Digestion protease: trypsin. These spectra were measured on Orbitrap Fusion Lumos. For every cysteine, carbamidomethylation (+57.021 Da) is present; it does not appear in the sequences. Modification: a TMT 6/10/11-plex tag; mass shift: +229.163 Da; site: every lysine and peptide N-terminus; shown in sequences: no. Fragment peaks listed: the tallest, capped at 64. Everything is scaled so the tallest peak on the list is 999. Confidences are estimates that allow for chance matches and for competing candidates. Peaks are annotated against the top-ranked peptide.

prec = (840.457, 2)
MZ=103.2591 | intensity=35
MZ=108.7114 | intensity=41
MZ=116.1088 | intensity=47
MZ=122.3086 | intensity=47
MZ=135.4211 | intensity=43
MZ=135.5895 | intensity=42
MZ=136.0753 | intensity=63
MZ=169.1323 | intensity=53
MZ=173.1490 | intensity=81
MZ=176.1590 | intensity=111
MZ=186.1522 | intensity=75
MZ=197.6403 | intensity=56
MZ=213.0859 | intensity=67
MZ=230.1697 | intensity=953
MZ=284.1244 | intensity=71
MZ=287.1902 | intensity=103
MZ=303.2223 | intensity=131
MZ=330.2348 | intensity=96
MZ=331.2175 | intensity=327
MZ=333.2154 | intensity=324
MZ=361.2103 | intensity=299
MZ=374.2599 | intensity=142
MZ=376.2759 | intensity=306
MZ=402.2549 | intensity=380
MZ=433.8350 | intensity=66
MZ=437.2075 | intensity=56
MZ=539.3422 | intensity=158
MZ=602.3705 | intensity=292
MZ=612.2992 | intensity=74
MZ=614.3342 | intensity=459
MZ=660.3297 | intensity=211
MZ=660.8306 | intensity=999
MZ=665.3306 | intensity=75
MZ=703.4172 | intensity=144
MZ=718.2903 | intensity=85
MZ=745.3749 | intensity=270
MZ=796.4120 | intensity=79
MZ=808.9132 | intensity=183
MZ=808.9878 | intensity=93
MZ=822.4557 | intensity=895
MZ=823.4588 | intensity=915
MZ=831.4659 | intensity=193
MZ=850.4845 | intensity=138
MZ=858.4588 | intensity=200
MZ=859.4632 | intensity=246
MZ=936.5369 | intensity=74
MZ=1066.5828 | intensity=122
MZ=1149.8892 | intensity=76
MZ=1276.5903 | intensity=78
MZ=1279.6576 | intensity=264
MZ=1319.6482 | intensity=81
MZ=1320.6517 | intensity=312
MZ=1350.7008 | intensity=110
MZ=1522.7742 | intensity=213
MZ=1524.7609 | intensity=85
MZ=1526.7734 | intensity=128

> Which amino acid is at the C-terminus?
Lysine [K].

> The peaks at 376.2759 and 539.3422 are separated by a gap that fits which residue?
The peaks are 163.0663 apart, matching tyrosine (Y) with residue mass 163.0633.

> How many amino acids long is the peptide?
It contains 11 residues.

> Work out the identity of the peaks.
ion	m/z
immonium Y	136.0753
whole tag	230.1697
internal APD	284.1244
a1	303.2223
b1	331.2175
a2	374.2599
y1	376.2759
b2	402.2549
y2	539.3422
b4	614.3342
b5	745.3749
y5	822.4557
y5 iso1	823.4588
b6	858.4588
y7	1066.5828

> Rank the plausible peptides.
TAPDMIPGEYK
Probability: 99%
Another precursor seems to contribute: MPPCDFTPEK, charge 2, m/z 840.43; its peaks: y3 602.3705, y4 703.4172, y5 850.4845, y9 1319.6482